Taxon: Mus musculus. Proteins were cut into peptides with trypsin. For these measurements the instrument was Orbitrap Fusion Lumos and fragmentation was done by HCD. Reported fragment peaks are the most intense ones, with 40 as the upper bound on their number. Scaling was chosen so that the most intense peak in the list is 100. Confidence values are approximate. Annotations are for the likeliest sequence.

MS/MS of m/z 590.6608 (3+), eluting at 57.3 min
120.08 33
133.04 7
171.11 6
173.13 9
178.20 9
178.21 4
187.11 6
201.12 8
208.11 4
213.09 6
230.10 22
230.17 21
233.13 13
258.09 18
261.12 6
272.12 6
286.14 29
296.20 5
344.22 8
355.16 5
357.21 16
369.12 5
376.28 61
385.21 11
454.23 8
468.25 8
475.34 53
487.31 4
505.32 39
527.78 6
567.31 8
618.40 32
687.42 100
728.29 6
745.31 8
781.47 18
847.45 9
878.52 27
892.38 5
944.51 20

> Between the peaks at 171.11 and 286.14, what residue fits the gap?
The gap comes to 115.03. The residue that fits is aspartate (D), residue mass 115.03.

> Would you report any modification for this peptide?
Yes. The peptide carries the following: carbamidomethylation on C10 and a TMT 6/10/11-plex tag on K14.

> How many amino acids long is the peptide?
Residues: 14.

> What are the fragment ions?
376.28 [y1] | 475.34 [y2] | 687.42 [y4] | 344.22 [y4^2] | 847.45 [y5] | 944.51 [y6] | 171.11 [b2] | 286.14 [b3] | 385.21 [b4] | 527.78 [y7-H2O^2] | 567.31 [b6-H2O] | 357.21 [a4] | 173.13 [internal-IS-CO] | 201.12 [internal-IS] | 213.09 [internal-PD] | 230.10 [internal-PC[Carbamidomethyl]-CO] | 258.09 [internal-PC[Carbamidomethyl]] | 272.12 [internal-GDV] | 133.04 [Imm-C(cam)] | 230.17 [cleaved tag]

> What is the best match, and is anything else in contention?
LGDVISIQPC[Carbamidomethyl]PDVK[TMT6plex] (confidence 0.99)

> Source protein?
Transitional endoplasmic reticulum ATPase (Vcp, Q01853), residues 96 to 109.

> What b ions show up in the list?
b2, b3 and b4.

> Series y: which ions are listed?
y1, y2, y4, y5 and y6.

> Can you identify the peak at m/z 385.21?
The signal at m/z 385.21 is annotated b4: the first 4 residues (LGDV), charge 1+.